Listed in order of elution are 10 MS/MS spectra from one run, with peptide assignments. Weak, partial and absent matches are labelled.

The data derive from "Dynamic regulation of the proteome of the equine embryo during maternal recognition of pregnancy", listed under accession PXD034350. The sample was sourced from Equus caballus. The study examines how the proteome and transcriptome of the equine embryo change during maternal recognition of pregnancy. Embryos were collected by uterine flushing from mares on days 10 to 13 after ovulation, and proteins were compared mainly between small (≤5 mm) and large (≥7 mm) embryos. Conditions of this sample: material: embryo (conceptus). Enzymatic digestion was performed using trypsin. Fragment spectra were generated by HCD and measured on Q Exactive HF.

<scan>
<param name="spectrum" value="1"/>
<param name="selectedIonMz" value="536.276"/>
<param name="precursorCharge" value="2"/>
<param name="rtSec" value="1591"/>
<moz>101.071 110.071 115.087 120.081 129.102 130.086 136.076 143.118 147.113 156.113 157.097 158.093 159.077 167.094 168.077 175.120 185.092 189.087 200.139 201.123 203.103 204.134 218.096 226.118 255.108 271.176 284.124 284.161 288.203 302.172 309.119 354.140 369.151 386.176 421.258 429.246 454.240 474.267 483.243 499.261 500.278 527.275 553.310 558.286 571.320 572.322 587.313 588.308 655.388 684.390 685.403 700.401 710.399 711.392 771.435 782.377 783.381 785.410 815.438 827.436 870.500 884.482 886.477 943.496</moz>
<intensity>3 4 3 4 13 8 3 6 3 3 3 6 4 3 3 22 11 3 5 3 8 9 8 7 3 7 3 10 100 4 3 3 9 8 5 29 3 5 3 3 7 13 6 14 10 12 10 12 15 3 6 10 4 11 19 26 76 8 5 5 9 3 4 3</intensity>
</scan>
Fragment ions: [(175.120, "y1"), (288.203, "y2"), (474.267, "y3"), (588.308, "y4"), (815.438, "y6"), (886.477, "y7"), (943.496, "y8"), (271.176, "y2-NH3"), (168.077, "b2-H2O"), (354.140, "b4-NH3"), (101.071, "a1"), (158.093, "a2"), (527.275, "p-H2O^2")]
Leading candidate: QGANINE(+57.02)IR (probable, 90%)
Calculated monoisotopic mass: 1070.5469 Da
Share of listed intensity explained: 30%
From protein: Poly(rC) binding protein 1 (PCBP1, A0A9L0SKS1)
Organism: Equus caballus

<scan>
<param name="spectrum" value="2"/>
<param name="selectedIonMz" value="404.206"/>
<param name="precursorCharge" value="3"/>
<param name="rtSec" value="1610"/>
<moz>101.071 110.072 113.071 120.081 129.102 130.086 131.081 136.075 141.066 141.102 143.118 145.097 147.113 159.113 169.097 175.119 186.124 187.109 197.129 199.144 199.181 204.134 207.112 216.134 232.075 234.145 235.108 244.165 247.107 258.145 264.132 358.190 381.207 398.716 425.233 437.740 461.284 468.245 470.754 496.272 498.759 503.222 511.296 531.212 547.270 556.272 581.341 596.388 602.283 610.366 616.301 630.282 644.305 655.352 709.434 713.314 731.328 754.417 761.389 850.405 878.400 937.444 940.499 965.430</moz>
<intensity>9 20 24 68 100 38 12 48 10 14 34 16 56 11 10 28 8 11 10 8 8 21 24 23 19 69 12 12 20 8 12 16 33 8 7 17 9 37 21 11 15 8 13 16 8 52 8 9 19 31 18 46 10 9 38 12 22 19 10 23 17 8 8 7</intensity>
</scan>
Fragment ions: [(147.113, "y1"), (234.145, "y2"), (468.245, "y4"), (498.759, "y8^2"), (556.272, "y9^2"), (630.282, "b5"), (129.102, "y1-H2O"), (130.086, "y1-NH3"), (216.134, "y2-H2O"), (547.270, "y9-H2O^2"), (187.109, "a2"), (531.212, "int DRSD(+57.02)"), (120.081, "Imm-F")]
Leading candidate: VDRSD(+57.02)LSFSK (likely, 65%); alternatively VD(+57.02)RSDLSFSK (unlikely, 5%)

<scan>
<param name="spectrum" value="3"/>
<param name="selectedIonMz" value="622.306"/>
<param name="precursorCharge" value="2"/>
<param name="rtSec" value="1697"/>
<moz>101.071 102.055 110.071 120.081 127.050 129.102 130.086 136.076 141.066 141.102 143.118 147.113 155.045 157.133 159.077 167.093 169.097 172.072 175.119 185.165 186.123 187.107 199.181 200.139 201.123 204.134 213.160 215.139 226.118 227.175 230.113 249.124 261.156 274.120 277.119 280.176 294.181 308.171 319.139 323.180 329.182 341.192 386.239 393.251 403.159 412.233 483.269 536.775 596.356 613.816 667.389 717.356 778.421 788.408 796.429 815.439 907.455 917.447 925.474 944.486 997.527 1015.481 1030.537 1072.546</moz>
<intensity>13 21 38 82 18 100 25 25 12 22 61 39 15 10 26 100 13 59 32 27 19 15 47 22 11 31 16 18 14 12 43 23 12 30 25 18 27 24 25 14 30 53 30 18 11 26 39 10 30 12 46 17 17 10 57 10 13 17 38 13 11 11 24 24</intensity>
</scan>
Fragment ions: [(147.113, "y1"), (341.192, "y2"), (412.233, "y3"), (483.269, "y4"), (596.356, "y5"), (667.389, "y6"), (796.429, "y7"), (925.474, "y8"), (1072.546, "y9"), (536.775, "y9^2"), (172.072, "b2"), (319.139, "b3"), (129.102, "y1-H2O"), (130.086, "y1-NH3"), (323.180, "y2-H2O"), (778.421, "y7-H2O"), (907.455, "y8-H2O"), (155.045, "b2-NH3"), (102.055, "Imm-E"), (110.071, "Imm-H"), (120.081, "Imm-F")]
Leading candidate: GNFEEALAAH(+57.02)K (likely, 75%)

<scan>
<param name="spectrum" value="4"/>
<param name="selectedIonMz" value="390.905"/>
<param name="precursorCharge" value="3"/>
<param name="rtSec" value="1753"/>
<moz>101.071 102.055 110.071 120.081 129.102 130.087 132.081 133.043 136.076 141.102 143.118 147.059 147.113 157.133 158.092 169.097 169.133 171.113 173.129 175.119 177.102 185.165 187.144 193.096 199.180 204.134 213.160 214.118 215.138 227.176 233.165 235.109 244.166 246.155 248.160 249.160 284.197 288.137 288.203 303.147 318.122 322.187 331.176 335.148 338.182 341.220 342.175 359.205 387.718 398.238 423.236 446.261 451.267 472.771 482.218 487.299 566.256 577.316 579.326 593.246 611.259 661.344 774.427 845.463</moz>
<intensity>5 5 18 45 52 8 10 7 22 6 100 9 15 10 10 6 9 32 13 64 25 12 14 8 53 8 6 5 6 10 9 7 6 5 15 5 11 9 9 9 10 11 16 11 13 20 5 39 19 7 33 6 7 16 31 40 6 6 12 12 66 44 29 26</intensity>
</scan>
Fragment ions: none
Leading candidate: none found

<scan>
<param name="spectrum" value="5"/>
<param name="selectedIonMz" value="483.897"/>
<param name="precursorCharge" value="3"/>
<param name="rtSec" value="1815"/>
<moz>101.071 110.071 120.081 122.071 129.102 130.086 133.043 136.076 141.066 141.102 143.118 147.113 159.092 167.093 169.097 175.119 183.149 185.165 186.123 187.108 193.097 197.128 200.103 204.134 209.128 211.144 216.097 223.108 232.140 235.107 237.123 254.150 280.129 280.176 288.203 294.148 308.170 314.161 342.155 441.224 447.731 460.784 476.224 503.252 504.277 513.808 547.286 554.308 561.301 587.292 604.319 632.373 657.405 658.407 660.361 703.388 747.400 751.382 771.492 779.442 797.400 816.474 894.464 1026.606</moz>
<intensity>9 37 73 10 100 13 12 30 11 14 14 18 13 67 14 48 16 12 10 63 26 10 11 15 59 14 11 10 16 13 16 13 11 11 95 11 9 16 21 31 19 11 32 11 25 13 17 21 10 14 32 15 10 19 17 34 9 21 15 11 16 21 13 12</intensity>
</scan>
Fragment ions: [(147.113, "y1"), (294.148, "y2"), (342.155, "b2"), (441.224, "b3"), (554.308, "b4"), (129.102, "y1-H2O"), (130.086, "y1-NH3"), (167.093, "a1"), (314.161, "a2"), (110.071, "Imm-H"), (120.081, "Imm-F"), (133.043, "Imm-C(cam)")]
Leading candidate: (+57.02)-HFVIFC(+57.02)AHSM(+15.99)K (unlikely, 25%); alternatively H(+57.02)FVIFC(+57.02)AHSM(+15.99)K (unlikely, 25%)

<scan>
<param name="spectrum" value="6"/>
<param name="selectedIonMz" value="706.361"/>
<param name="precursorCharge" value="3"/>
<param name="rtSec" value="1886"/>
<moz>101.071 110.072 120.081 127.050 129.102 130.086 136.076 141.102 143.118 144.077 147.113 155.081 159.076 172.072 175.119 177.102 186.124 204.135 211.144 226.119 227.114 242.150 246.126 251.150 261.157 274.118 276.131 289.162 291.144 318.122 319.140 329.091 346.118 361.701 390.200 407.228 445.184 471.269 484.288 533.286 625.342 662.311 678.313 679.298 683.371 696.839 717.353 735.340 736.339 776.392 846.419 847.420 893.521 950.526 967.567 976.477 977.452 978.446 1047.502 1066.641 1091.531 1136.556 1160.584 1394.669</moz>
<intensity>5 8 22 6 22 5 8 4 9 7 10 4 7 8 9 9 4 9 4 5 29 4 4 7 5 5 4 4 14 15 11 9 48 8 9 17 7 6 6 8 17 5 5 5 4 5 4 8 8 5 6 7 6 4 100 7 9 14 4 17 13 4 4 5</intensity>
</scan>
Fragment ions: [(147.113, "y1"), (407.228, "y3"), (683.371, "y5"), (893.521, "y7"), (1394.669, "y12"), (471.269, "b4"), (625.342, "b6"), (361.701, "b7^2"), (1136.556, "b11"), (717.353, "b14^2"), (129.102, "y1-H2O"), (130.086, "y1-NH3"), (390.200, "y3-NH3"), (846.419, "b16-H2O^2"), (976.477, "b18-H2O^2"), (136.076, "Imm-Y")]
Leading candidate: KRGEPGPPDSDSPLYLPYK picked at isotope +1 (probable, 90%)
Calculated monoisotopic mass: 2115.0637 Da
Share of listed intensity explained: 21%
From protein: Ribosome-binding protein 1 (RRBP1, F7D6P8)
Organism: Equus caballus

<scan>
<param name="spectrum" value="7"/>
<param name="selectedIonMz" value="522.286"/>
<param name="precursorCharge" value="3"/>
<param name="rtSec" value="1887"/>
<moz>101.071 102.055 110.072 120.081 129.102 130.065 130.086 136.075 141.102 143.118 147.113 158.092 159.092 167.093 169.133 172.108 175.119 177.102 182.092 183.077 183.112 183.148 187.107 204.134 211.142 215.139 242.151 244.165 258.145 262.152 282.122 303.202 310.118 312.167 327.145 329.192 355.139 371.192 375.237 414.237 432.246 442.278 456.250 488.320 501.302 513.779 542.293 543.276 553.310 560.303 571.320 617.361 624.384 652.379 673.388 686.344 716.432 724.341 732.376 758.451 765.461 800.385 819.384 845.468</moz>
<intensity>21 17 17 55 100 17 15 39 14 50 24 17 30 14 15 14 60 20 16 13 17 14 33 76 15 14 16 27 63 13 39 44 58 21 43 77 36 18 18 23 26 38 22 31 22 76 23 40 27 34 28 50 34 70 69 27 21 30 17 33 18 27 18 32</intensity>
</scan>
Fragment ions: [(175.119, "y1"), (329.192, "y3"), (442.278, "y4"), (571.320, "y5"), (686.344, "y6"), (800.385, "y7"), (456.250, "b3"), (553.310, "b4"), (652.379, "b5"), (765.461, "b6"), (158.092, "y1-NH3"), (312.167, "y3-NH3"), (143.118, "a1"), (624.384, "a5"), (102.055, "Imm-E")]
Leading candidate: (+57.02)-LREPVLNDELPGR (possible, 50%); alternatively LRE(+57.02)PVLNDELPGR (unlikely, 20%)

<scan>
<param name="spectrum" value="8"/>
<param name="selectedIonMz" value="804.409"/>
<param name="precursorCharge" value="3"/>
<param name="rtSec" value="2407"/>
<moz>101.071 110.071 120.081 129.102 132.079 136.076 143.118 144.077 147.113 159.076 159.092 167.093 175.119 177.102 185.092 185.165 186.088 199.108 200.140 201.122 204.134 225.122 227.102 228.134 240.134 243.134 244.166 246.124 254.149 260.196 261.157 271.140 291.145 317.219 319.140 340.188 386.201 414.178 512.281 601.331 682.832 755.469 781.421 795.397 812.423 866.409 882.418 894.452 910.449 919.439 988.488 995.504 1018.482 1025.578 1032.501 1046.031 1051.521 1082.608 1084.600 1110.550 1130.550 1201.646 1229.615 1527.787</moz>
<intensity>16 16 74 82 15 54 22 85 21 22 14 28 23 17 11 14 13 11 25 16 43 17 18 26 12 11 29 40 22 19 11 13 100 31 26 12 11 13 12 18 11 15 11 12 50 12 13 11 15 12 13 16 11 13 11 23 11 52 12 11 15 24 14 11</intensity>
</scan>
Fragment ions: [(147.113, "y1"), (260.196, "y2"), (512.281, "y4"), (1130.550, "y9"), (1229.615, "y10"), (812.423, "y14^2"), (159.076, "b2"), (386.201, "b4"), (129.102, "y1-H2O"), (254.149, "b3-H2O"), (244.166, "a3"), (110.071, "Imm-H"), (120.081, "Imm-F")]
Leading candidate: ASLNPSDTPPSIVNEDFLHDLK picked at isotope +2 (probable, 90%)
Calculated monoisotopic mass: 2408.1860 Da
Share of listed intensity explained: 27%
From protein: Alkylglycerone-phosphate synthase (AGPS, A0A9L0TT61)
Organism: Equus caballus

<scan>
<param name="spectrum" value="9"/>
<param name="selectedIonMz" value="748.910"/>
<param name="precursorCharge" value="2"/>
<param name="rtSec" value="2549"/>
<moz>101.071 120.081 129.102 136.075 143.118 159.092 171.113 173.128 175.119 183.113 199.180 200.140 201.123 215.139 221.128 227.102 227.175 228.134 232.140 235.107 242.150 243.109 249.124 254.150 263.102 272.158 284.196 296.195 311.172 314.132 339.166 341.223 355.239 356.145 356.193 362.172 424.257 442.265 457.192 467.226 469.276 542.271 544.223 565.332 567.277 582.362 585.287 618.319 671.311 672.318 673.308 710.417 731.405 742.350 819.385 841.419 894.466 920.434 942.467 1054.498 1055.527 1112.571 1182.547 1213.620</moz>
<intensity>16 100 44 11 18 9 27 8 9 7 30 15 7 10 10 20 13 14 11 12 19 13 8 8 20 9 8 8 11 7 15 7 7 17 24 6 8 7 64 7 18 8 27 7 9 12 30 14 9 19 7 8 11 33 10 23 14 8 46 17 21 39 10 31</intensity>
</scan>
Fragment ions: [(175.119, "y1"), (671.311, "y4"), (742.350, "y5"), (841.419, "y6"), (942.467, "y7"), (1112.571, "y9"), (1213.620, "y10"), (171.113, "b2"), (284.196, "b3"), (442.265, "b5"), (424.257, "b5-H2O"), (143.118, "a2"), (254.150, "int LTG-H2O"), (272.158, "int LTG"), (120.081, "Imm-F"), (136.075, "Imm-Y")]
Leading candidate: VALTGLTVAE(+57.02)YFR (unlikely, 25%)

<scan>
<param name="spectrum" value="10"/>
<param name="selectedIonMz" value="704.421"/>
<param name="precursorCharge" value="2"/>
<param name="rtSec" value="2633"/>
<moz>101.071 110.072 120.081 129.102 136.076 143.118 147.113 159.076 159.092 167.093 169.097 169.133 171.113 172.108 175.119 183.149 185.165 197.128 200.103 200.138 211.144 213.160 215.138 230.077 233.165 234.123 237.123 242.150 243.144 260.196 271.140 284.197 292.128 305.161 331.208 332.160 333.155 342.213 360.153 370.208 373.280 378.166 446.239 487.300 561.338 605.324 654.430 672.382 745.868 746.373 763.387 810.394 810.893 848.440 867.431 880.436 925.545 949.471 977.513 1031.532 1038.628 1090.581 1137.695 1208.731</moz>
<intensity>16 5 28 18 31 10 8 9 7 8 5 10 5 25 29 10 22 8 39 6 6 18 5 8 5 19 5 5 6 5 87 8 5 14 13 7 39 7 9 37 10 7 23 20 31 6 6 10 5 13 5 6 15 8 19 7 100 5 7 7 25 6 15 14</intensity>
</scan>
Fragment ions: [(175.119, "y1"), (487.300, "y4"), (925.545, "y8"), (1038.628, "y9"), (1137.695, "y10"), (1208.731, "y11"), (200.103, "b2"), (271.140, "b3"), (370.208, "b4"), (101.071, "a1"), (172.108, "a2"), (243.144, "a3"), (342.213, "a4"), (143.118, "int AV-CO"), (171.113, "int AV"), (183.149, "int LP-CO"), (185.165, "int VL-CO"), (211.144, "int LP"), (213.160, "int VL"), (242.150, "int AAV"), (284.197, "int AVL")]
Leading candidate: (+57.02)-AAAVLPILDLAQR (likely, 70%)